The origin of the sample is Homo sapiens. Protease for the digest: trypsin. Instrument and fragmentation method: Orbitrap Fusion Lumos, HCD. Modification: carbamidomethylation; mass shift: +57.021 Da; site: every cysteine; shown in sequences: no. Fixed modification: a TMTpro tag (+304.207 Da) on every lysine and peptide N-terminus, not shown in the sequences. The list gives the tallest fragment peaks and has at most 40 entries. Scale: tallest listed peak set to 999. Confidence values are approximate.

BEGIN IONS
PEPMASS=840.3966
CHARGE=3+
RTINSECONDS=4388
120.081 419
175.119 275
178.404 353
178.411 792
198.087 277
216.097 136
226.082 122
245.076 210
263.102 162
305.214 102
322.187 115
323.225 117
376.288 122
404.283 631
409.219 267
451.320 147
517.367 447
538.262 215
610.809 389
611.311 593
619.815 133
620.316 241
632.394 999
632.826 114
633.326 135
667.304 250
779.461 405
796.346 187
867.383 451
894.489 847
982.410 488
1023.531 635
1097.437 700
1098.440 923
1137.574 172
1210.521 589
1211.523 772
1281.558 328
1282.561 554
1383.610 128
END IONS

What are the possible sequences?
VIDFDENTALDDAEEESFR
Confidence in the match: very high
Next best: none close

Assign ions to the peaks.
y1+ (175.119); y2+ (322.187); y3+ (409.219); y4+ (538.262); y5+ (667.304); y6+ (796.346); y7+ (867.383); y8+ (982.410); y9+ (1097.437); y10+ (1210.521); y11+ (1281.558); b1+ (404.283); b2+ (517.367); b3+ (632.394); b4+ (779.461); b5+ (894.489); b6+ (1023.531); b7+ (1137.574); a1+ (376.288); int NT-H2O (198.087); int NT (216.097); int DE (245.076); int DF (263.102); F immonium (120.081); tag ion (305.214); y9+ 13C (1098.440); y10+ 13C (1211.523)

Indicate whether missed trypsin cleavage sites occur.
Count: 0.